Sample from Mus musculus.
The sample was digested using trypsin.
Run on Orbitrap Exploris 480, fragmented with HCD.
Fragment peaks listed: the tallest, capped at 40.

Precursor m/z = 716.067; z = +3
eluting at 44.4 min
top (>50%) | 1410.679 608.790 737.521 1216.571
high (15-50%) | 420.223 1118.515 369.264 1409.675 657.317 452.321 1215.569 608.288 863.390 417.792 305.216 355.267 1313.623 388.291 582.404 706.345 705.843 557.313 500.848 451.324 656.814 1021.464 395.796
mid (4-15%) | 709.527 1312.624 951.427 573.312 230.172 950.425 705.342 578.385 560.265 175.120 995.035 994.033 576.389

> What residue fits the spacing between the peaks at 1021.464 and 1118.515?
Delta = 97.051; match: proline (P) (residue mass 97.053).

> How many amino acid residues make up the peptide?
16 residues.

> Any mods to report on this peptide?
Yes. Modification list: a TMTpro tag on the N-terminus and a TMTpro tag on K1.

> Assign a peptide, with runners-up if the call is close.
{"(+304.21)-K(+304.21)PPPPASPGSSDSSAR": "99%"}

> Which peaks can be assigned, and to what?
* 175.12 = y1
* 420.22 = y4
* 863.39 = y9
* 950.43 = y10
* 1021.46 = y11
* 1118.52 = y12
* 1215.57 = y13
* 608.29 = y13(2+)
* 1312.62 = y14
* 656.81 = y14(2+)
* 1409.68 = y15
* 705.34 = y15(2+)
* 737.52 = b1
* 369.26 = b1(2+)
* 417.79 = b2(2+)
* 709.53 = a1
* 305.22 = whole tag
* 951.43 = y10 iso1

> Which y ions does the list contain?
y1, y4, y9, y10, y11, y12, y13, y14 and y15.

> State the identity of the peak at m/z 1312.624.
The peak at m/z 1312.624 belongs to y14, i.e. the last 14 residues (PPPASPGSSDSSAR), charge 1+.